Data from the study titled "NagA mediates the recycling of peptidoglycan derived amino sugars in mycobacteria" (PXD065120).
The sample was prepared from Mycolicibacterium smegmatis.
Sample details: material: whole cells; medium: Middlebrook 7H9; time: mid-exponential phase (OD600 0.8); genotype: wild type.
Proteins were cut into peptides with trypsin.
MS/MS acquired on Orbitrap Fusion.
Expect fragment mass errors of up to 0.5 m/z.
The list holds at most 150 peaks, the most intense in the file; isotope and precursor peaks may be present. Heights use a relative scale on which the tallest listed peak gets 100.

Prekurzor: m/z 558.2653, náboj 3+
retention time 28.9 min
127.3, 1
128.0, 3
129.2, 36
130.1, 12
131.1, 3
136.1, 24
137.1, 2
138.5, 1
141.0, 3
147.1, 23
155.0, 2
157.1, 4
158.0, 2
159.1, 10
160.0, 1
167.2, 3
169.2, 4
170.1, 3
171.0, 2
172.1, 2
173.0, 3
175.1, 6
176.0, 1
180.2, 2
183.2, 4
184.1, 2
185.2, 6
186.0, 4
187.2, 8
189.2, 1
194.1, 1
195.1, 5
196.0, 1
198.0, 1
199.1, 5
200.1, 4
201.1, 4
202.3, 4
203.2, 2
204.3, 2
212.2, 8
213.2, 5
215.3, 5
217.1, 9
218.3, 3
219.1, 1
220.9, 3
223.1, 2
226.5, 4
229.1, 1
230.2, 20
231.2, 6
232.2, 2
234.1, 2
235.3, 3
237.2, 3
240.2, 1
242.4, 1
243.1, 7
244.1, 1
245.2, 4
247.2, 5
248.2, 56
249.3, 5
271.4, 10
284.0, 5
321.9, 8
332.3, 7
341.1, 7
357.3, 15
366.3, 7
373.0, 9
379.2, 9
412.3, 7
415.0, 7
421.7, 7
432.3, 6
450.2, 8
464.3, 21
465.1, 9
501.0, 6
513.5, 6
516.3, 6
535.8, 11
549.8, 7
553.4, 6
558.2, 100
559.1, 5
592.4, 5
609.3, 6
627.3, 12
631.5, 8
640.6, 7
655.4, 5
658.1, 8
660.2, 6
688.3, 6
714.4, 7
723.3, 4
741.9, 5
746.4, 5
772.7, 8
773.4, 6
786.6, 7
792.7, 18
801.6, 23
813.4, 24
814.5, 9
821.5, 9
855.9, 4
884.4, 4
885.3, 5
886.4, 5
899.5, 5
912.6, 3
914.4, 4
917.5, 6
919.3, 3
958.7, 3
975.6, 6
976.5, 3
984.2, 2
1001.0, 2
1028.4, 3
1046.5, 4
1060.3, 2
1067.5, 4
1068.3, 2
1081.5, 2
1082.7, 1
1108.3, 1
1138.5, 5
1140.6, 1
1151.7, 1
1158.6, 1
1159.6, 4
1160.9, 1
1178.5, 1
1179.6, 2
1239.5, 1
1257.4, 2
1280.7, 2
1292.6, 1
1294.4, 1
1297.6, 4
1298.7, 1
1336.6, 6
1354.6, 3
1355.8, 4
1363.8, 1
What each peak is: y2 = 248.2, b2 or y1-H2O = 129.2, immonium Y = 136.1, y7 = 813.4, y1 = 147.1, y14^2+ = 801.6, y4 = 464.3, b3 = 230.2, y5 = 627.3, y7 iso1 = 814.5, y4 iso1 = 465.1, y11^2+ = 658.1, b3-H2O = 212.2, b9 = 917.5, y5-H2O = 609.3, y8 = 914.4, b10 = 1046.5, y11-NH3 = 1297.6, y11-NH3 iso1 = 1298.7, y10 = 1158.6
ID: AGTERPFTGEYTDTK [0.99]
Chemical formula: C72H109N19O27
Explained intensity: 31%
Bonds covered: 11 of 14
Source protein: peptide-methionine (R)-S-oxide reductase (MSMEI_2715, I7FK99)
Species: Mycolicibacterium smegmatis
Measured neutral mass: 1671.774 Da